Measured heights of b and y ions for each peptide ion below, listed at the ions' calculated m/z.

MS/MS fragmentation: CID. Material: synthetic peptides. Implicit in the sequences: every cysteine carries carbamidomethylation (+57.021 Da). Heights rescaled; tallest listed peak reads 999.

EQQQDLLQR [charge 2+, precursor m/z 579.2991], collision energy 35
175.119 169 y1+
258.108 58 b2+
303.178 874 y2+
386.167 20 b3+
416.262 999 y3+
450.749 290 y7++
514.226 28 b4+
514.778 28 y8++
529.346 294 y4+
629.253 17 b5+
644.373 656 y5+
742.337 53 b6+
772.431 391 y6+
855.421 64 b7+
900.490 207 y7+
983.479 56 b8+
1028.548 1 y8+

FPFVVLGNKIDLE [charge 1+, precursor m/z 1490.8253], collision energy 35
489.255 4 y4+
491.265 24 b4+
590.334 53 b5+
617.350 36 y5+
703.418 107 b6+
731.393 37 y6+
760.439 42 b7+
788.415 140 y7+
874.482 74 b8+
901.499 464 y8+
1000.567 814 y9+
1002.577 206 b9+
1099.636 104 y10+
1115.661 401 b10+
1230.688 490 b11+
1246.704 72 y11+
1343.757 999 y12+
1343.772 999 b12+

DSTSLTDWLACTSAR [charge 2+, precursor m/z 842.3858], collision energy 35
246.156 25 y2+
304.114 7 b3+
333.188 98 y3+
389.697 8 y7++
391.146 11 b4+
434.236 195 y4+
482.737 10 y8++
504.230 52 b5+
540.251 6 y9++
590.774 8 y10++
594.266 670 y5+
605.278 66 b6+
647.316 45 y11++
665.304 999 y6+
690.832 55 y12++
720.305 88 b7+
741.356 89 y13++
778.388 540 y7+
784.872 22 y14++
906.384 195 b8+
964.467 309 y8+
1019.468 360 b9+
1079.494 360 y9+
1090.505 304 b10+
1180.542 677 y10+
1250.536 122 b11+
1293.626 80 y11+
1351.583 91 b12+
1380.658 43 y12+
1438.615 72 b13+
1481.705 2 y13+
1509.653 45 b14+
1568.737 1 y14+

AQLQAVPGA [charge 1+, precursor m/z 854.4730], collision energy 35
244.129 1 y3+
313.187 23 b3+
343.198 4 y4+
414.235 1 y5+
441.246 15 b4+
512.283 33 b5+
542.293 5 y6+
611.351 999 b6+
655.377 9 y7+
708.404 13 b7+
765.425 34 b8+
783.436 10 y8+

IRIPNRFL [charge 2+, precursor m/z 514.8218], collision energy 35
240.668 1 b4++
270.192 111 b2+
275.161 2 y4++
279.170 24 y2+
323.687 12 y5++
375.740 208 b6++
380.229 10 y6++
383.277 64 b3+
435.271 25 y3+
449.275 85 b7++
458.280 999 y7++
480.329 4 b4+
549.314 10 y4+
594.372 25 b5+
646.367 244 y5+
750.473 2 b6+
759.451 210 y6+
897.542 1 b7+
915.552 1 y7+

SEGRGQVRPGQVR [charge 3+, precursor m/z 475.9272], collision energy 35
175.119 169 y1+
215.606 4 b4++
217.082 103 b2+
230.137 6 y4++
244.117 4 b5++
274.103 24 b3+
274.187 24 y2+
278.664 111 y5++
308.146 19 b6++
356.714 45 y6++
357.680 12 b7++
402.246 33 y3+
406.248 50 y7++
430.204 59 b4+
435.731 575 b8++
459.267 104 y4+
470.278 854 y8++
484.257 9 b9++
487.226 17 b5+
498.789 449 y9++
556.320 999 y5+
576.797 429 b11++
576.839 429 y10++
605.350 23 y11++
615.284 105 b6+
626.331 232 b12++
669.871 8 y12++
712.421 3 y6+
714.353 61 b7+
811.490 3 y7+
870.454 2 b8+

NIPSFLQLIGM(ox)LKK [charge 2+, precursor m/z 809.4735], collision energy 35
228.134 1 b2+
275.208 3 y2+
325.187 2 b3+
388.292 5 y3+
409.762 1 y7++
412.219 2 b4+
530.333 3 y9++
535.327 8 y4+
559.287 8 b5+
592.349 48 y5+
603.868 10 y10++
647.384 3 y11++
672.372 12 b6+
695.910 999 y12++
705.433 25 y6+
736.421 8 b13++
752.452 27 y13++
800.430 85 b7+
818.517 17 y7+
913.514 17 b8+
946.575 33 y8+
1026.598 26 b9+
1059.659 26 y9+
1083.620 5 b10+
1206.728 11 y10+
1230.655 7 b11+
1293.760 11 y11+
1343.739 11 b12+
1390.813 126 y12+
1471.834 11 b13+

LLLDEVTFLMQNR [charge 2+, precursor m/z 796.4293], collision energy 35
227.175 14 b2+
289.162 93 y2+
340.259 36 b3+
417.220 396 y3+
455.234 77 y7++
455.286 77 b4+
548.261 999 y4+
569.290 21 y9++
584.329 96 b5+
661.345 805 y5+
683.345 561 y11++
683.397 561 b6+
739.887 36 y12++
784.445 239 b7+
808.413 634 y6+
909.461 877 y7+
931.513 383 b8+
1008.530 300 y8+
1044.598 471 b9+
1137.572 135 y9+
1175.638 231 b10+
1252.599 173 y10+
1303.697 138 b11+
1365.683 111 y11+
1417.740 49 b12+

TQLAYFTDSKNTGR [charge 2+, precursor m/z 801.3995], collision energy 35
230.114 57 b2+
232.140 7 y2+
333.188 38 y3+
343.198 178 b3+
414.235 114 b4+
439.720 13 y8++
447.231 132 y4+
513.254 36 y9++
575.326 70 y5+
577.298 98 b5+
578.288 35 b10++
594.786 135 y10++
630.304 188 y11++
635.309 11 b11++
662.358 595 y6+
685.833 14 b12++
686.846 757 y12++
724.366 93 b6+
750.876 66 y13++
777.385 285 y7+
825.414 33 b7+
878.433 631 y8+
940.441 106 b8+
1025.501 999 y9+
1027.473 49 b9+
1155.568 38 b10+
1188.564 808 y10+
1259.601 424 y11+
1269.611 24 b11+
1370.659 20 b12+
1372.686 249 y12+
1427.680 25 b13+

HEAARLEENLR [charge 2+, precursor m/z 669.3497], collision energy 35
267.109 88 b2+
283.146 3 b5++
288.203 23 y2+
338.146 24 b3+
387.211 3 y6++
402.246 229 y3+
404.209 11 b7++
409.183 25 b4+
465.262 12 y7++
468.730 21 b8++
500.780 32 y8++
525.752 135 b9++
531.289 298 y4+
536.299 999 y9++
565.284 82 b5+
582.294 123 b10++
600.820 64 y10++
660.331 349 y5+
678.368 30 b6+
773.415 200 y6+
807.411 277 b7+
929.516 12 y7+
936.453 278 b8+
1000.553 13 y8+
1050.496 85 b9+
1071.591 23 y9+
1163.580 172 b10+
1200.633 6 y10+

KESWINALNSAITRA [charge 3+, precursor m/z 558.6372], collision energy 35
173.092 1 b3++
174.106 3 y3++
230.648 18 y4++
246.156 72 y2+
258.145 15 b2+
266.132 8 b4++
266.166 8 y5++
309.682 36 y6++
322.674 21 b5++
345.177 15 b3+
347.204 336 y3+
366.704 91 y7++
379.695 27 b6++
415.214 350 b7++
423.246 37 y8++
458.764 149 y9++
460.288 999 y4+
471.756 271 b8++
515.786 112 y10++
531.256 447 b4+
531.325 447 y5+
572.293 184 b10++
572.328 184 y11++
607.812 450 b11++
618.357 260 y6+
644.340 118 b5+
664.354 318 b12++
665.367 94 y12++
708.883 13 y13++
714.878 308 b13++
732.400 430 y7+
758.383 69 b6+
773.405 19 y14++
792.928 455 b14++
829.420 314 b7+
845.484 36 y8+
916.521 16 y9+
942.504 195 b8+
1030.564 13 y10+
1056.547 61 b9+
1143.579 5 b10+
1143.648 5 y11+
1214.616 10 b11+
1327.700 1 b12+